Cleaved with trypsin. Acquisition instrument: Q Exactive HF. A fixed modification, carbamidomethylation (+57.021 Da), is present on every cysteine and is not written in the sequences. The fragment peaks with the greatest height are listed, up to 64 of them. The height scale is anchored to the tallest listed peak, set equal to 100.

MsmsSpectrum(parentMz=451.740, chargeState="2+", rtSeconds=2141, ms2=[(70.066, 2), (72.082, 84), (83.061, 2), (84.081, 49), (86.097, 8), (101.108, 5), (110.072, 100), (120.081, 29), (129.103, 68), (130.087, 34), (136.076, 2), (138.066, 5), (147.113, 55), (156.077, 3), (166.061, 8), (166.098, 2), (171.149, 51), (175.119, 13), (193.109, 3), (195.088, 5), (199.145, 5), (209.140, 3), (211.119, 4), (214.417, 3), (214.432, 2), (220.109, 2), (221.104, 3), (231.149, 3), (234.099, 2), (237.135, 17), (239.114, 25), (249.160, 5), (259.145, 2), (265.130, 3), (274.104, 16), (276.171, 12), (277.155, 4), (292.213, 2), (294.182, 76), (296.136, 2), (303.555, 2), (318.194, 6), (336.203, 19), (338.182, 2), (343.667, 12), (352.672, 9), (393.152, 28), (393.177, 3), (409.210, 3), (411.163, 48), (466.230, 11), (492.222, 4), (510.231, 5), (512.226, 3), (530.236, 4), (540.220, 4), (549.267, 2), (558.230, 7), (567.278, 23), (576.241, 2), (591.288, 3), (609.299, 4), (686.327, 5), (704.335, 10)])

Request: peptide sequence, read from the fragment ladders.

Precursor record: m/z 451.740 | charge 2+ | neutral mass 901.465 Da.

The y series goes from the C-terminus, and its starting value is water plus a proton (19.018):
y1 147.113: +128.095 = K
y2 294.182: +147.069 = F
y3 409.210: +115.028 = D
y4 466.230: +57.020 = G
y5 567.278: +101.048 = T
y6 704.335: +137.057 = H
The last y ion falls 198.14 short of MH+, which corresponds to maybe V + V

In the b series, reading runs from the N-terminus and begins at a proton (1.007):
b2 199.145: +198.138 = maybe V + V
b3 336.203: +137.058 = H
b? 609.299: +273.096 = a mass that would fit C(+57.02) + L/I, or S + W
Subtracting water and the last b ion from MH+: 275.16 = a mass that would fit F + K

That gives <198.138>HTGDFK; these steps do not settle the rest.

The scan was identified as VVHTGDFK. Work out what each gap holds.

- VV: calculated 198.137, observed 198.138
Its calculated mass is 901.466 Da, and the precursor gives 901.465.

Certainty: very high, 99%
Fragment matches: 72.082 immonium V; 84.081 immonium K-NH3; 101.108 immonium K; 110.072 immonium H; 120.081 immonium F; 129.103 y(1)-H2O; 130.087 y(1)-NH3; 147.113 y(1); 171.149 a(2); 199.145 b(2); 209.140 int. VH-CO; 211.119 int. HT-CO; 221.104 int. HT-H2O; 237.135 int. VH; 239.114 int. HT; 274.104 int. TGD; 276.171 y(2)-H2O; 277.155 y(2)-NH3; 294.182 y(2); 296.136 int. HTG; 318.194 b(3)-H2O; 336.203 b(3); 338.182 int. VHT; 343.667 y(6)-H2O++; 352.672 y(6)++; 409.210 y(3); 411.163 int. HTGD; 466.230 y(4); 549.267 y(5)-H2O; 567.278 y(5); 591.288 b(6)-H2O; 609.299 b(6); 686.327 y(6)-H2O; 704.335 y(6)